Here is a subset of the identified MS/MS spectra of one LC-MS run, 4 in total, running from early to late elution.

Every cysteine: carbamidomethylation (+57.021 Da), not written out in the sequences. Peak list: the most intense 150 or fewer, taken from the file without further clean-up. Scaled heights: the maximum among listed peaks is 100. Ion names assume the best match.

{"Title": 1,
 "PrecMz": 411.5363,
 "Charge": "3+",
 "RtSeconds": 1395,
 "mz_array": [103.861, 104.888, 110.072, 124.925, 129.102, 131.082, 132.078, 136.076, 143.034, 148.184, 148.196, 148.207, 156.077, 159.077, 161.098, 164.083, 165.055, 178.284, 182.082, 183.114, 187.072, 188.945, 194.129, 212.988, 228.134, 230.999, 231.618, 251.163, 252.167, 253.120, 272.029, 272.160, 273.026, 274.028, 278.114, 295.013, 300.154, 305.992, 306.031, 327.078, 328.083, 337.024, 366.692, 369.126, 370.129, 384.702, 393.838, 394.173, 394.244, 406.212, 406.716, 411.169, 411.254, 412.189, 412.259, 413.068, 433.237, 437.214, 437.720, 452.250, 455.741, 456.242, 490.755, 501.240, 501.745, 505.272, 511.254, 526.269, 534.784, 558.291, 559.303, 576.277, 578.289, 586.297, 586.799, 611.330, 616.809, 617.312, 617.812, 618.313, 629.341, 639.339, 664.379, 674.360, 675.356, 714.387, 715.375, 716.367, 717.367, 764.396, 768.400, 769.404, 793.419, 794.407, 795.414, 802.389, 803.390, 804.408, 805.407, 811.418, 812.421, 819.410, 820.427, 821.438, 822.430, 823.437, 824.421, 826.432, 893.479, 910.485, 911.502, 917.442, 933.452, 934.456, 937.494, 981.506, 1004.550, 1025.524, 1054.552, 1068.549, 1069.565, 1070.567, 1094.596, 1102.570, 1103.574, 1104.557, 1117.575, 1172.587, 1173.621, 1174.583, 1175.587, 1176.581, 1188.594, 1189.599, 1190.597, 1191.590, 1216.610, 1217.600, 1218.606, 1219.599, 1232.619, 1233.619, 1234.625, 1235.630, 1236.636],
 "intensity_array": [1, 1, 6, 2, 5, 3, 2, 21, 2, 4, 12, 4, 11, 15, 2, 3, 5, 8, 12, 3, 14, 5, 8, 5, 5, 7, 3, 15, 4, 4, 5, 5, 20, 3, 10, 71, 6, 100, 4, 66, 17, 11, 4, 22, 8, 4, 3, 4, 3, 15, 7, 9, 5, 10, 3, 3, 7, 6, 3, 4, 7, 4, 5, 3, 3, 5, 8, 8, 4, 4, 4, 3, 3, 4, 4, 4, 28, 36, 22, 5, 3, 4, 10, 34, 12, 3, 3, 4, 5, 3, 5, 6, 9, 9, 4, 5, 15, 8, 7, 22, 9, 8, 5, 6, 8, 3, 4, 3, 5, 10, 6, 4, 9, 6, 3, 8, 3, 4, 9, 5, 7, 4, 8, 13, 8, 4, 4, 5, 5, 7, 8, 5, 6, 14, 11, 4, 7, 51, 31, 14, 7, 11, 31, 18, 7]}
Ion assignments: 182.082 [y_1 +Y] | 253.120 [y_2 +A] | 576.277 [y_5 +HVS] | 366.692 [y_6++ +R] | 819.410 [y_7 +S] | 933.452 [y_8 +N] | 1117.575 [y_10 +AI] | 716.367 [z_6] | 803.390 [z_7 +S] | 917.442 [z_8 +N] | 187.072 [b_2 +DA] | 300.154 [b_3 +I] | 501.240 [b_5 +NS] | 490.755 [b_9++] | 526.269 [b_10++ +A] | 674.360 [c_6] | 811.418 [c_7 +H] | 406.212 [c_7++] | 910.485 [c_8 +V] | 455.741 [c_8++] | 1068.549 [c_10 +SA] | 534.784 [c_10++] | 802.389 [y_7-NH3] | 717.367 [z_6+H] | 1102.570 [z_10+H] | 159.077 [a_2] | 272.160 [a_3] | 616.809 [p++] | 110.072 [immonium H] | 136.076 [immonium Y] | 406.716 [c_7++ iso1] | 456.242 [c_8++ iso1] | 617.312 [p++ iso1] | 617.812 [p++ iso2] | 618.313 [p++ iso3] | 812.421 [c_7 iso1] | 934.456 [y_8 iso1] | 1103.574 [z_10+H iso1]
ID: DAINSRHVSAY [fairly high, 90%]
Intensity explained: 29%; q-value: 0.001

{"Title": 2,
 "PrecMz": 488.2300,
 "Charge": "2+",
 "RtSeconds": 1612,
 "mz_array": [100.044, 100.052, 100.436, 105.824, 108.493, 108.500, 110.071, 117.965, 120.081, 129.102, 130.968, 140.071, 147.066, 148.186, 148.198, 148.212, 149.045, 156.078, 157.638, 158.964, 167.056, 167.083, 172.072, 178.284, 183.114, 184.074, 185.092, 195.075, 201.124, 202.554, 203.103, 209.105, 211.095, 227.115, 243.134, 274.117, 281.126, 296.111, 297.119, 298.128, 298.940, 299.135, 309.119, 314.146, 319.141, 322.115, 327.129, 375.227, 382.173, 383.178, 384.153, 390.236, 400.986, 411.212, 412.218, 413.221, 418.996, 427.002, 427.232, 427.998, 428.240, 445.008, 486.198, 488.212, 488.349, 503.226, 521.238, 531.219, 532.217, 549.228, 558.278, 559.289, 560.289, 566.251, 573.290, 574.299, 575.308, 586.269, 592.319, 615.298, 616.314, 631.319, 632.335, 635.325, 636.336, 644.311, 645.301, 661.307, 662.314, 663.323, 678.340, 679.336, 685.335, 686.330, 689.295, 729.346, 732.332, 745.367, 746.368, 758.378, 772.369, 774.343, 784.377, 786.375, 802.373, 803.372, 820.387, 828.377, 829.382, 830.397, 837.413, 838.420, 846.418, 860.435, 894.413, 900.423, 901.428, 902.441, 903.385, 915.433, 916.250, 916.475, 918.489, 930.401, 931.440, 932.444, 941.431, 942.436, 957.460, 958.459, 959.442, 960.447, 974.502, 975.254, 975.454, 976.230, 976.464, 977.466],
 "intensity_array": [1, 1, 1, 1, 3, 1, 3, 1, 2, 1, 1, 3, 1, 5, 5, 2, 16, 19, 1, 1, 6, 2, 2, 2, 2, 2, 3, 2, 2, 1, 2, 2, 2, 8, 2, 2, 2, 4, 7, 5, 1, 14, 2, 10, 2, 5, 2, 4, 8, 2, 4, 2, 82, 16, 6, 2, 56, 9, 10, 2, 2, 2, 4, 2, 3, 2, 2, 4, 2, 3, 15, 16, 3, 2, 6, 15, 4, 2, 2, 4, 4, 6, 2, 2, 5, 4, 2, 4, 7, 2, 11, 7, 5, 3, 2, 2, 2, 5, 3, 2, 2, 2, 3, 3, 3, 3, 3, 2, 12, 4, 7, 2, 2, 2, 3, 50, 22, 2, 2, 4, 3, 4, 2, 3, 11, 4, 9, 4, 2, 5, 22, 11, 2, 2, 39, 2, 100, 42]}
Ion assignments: 156.078 [y_1 +H] | 227.115 [y_2 +A] | 314.146 [y_3 +S] | 427.232 [y_4 +I] | 574.299 [y_5 +F] | 631.319 [y_6 +G] | 745.367 [y_7 +N] | 846.418 [y_8 +T] | 211.095 [z_2 +AH] | 298.128 [z_3 +S] | 411.212 [z_4 +I] | 558.278 [z_5 +F] | 615.298 [z_6 +G] | 729.346 [z_7 +N] | 830.397 [z_8 +T] | 549.228 [b_5] | 662.314 [b_6 +I] | 820.387 [b_8 +SA] | 566.251 [c_5] | 837.413 [c_8 +ISA] | 209.105 [y_2-H2O] | 829.382 [y_8-NH3] | 299.135 [z_3+H] | 412.218 [z_4+H] | 559.289 [z_5+H] | 616.314 [z_6+H] | 327.129 [b_3-H2O] | 384.153 [b_4-H2O] | 531.219 [b_5-H2O] | 644.311 [b_6-H2O] | 645.301 [b_6-NH3] | 732.332 [b_7-NH3] | 802.373 [b_8-H2O] | 203.103 [a_2] | 521.238 [a_5] | 975.454 [p] | 319.141 [NGF internal] | 110.071 [immonium H] | 120.081 [immonium F] | 413.221 [z_4+H iso1] | 428.240 [y_4 iso1] | 560.289 [z_5+H iso1] | 575.308 [y_5 iso1] | 663.323 [b_6 iso1] | 746.368 [y_7 iso1] | 803.372 [b_8-H2O iso1] | 838.420 [c_8 iso1]
ID: ETNGFISAH [high, 99%]
Intensity explained: 31%; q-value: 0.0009

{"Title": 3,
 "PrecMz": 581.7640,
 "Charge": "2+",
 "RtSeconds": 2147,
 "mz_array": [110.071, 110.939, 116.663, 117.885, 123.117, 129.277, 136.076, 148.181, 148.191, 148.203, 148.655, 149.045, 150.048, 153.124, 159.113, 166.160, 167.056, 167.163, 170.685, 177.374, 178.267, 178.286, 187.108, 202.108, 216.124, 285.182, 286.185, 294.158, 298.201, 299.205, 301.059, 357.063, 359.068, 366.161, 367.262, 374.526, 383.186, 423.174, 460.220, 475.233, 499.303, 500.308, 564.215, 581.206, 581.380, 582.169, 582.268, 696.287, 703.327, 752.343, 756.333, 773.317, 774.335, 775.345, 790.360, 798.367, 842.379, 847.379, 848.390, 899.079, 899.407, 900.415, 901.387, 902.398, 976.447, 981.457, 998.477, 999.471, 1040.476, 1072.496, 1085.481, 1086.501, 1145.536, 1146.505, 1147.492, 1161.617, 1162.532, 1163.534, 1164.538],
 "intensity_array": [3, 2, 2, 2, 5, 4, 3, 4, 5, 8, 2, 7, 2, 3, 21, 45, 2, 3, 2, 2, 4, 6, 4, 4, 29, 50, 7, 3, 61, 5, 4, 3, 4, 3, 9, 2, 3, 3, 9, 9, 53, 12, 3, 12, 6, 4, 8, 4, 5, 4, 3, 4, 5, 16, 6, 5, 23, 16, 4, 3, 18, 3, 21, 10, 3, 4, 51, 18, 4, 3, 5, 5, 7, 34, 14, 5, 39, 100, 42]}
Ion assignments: 475.233 [y_4] | 703.327 [y_6 +PM] | 790.360 [y_7 +S] | 847.379 [y_8 +G] | 774.335 [z_7] | 187.108 [b_2 +SV] | 981.457 [b_10] | 842.379 [c_8] | 899.407 [c_9 +G] | 998.477 [c_10 +V] | 460.220 [z_4+H] | 775.345 [z_7+H] | 159.113 [a_2] | 1162.532 [p] | 294.158 [HGV internal] | 366.161 [PMH internal] | 110.071 [immonium H] | 136.076 [immonium Y] | 900.415 [c_9 iso1]
ID: SVEGSPMHGVY [high, 99%]
Intensity explained: 26%; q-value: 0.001

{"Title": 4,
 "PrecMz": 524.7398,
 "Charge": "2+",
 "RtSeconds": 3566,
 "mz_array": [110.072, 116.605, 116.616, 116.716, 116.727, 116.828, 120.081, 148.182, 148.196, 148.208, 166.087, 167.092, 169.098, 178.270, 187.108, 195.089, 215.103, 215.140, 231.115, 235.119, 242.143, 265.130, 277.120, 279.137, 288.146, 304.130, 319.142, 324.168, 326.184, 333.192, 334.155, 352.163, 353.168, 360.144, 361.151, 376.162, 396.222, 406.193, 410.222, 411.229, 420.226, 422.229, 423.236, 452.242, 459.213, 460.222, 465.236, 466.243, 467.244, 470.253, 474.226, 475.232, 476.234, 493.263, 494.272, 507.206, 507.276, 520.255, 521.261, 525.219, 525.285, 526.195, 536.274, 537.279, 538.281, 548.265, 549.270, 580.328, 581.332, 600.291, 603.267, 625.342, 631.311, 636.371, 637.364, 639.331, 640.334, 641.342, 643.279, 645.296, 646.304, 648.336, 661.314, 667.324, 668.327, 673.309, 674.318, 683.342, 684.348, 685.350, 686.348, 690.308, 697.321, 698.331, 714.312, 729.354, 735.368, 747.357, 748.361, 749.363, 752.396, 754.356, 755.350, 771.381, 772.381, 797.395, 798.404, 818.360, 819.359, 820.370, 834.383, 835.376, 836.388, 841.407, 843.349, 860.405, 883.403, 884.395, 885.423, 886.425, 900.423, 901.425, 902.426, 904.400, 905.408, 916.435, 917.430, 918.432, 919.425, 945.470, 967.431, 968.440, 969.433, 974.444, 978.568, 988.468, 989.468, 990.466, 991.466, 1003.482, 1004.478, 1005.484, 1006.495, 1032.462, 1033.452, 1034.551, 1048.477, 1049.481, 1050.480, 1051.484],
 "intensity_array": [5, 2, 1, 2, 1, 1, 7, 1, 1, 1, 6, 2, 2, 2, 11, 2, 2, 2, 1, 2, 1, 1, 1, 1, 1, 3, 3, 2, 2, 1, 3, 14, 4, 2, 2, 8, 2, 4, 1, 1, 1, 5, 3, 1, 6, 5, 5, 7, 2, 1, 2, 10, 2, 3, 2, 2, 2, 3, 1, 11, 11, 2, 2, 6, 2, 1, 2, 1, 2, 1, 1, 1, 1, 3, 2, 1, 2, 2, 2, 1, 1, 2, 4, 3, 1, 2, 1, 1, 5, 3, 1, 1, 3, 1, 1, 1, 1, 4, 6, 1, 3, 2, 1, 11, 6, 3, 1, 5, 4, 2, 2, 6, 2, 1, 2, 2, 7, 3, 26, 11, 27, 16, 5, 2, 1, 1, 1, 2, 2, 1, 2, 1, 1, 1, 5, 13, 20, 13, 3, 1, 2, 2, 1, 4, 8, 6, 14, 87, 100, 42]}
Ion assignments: 166.087 [y_1 +F] | 697.321 [y_6] | 834.383 [y_7 +H] | 818.360 [z_7] | 215.103 [b_2 +DV] | 352.163 [b_3 +H] | 520.255 [b_5 +PA] | 667.324 [b_6 +F] | 754.356 [b_7 +S] | 883.403 [b_8 +E] | 466.243 [c_4] | 537.279 [c_5 +A] | 684.348 [c_6 +F] | 771.381 [c_7 +S] | 900.423 [c_8 +E] | 277.120 [y_2-H2O] | 334.155 [b_3-H2O] | 465.236 [c_4-H] | 536.274 [c_5-H] | 683.342 [c_6-H] | 187.108 [a_2] | 324.168 [a_3] | 639.331 [a_6] | 1048.477 [p] | 110.072 [immonium H] | 120.081 [immonium F] | 167.092 [y_1 iso1] | 353.168 [b_3 iso1] | 467.244 [c_4 iso1] | 521.261 [b_5 iso1] | 538.281 [c_5 iso1] | 668.327 [b_6 iso1] | 685.350 [c_6 iso1] | 686.348 [c_6 iso2] | 698.331 [y_6 iso1] | 772.381 [c_7 iso1] | 819.359 [z_7 iso1] | 901.425 [c_8 iso1] | 902.426 [c_8 iso2]
ID: DVHPAFSEF [high, 99%]
Intensity explained: 27%; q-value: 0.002
Probable second peptide in the scan: DVSSWVGHY/2 at m/z 525.24, with 319.142 [y_2] | 376.162 [y_3] | 475.232 [y_4] | 661.314 [y_5] | 674.318 [b_6] | 835.376 [y_7]

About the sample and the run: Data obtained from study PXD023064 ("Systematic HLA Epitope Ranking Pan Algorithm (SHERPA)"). The sample under study is from Homo sapiens. Peptides analyzed as is, no protease digest. Spectra were acquired by EThcD fragmentation; the instrument was Orbitrap Fusion Lumos.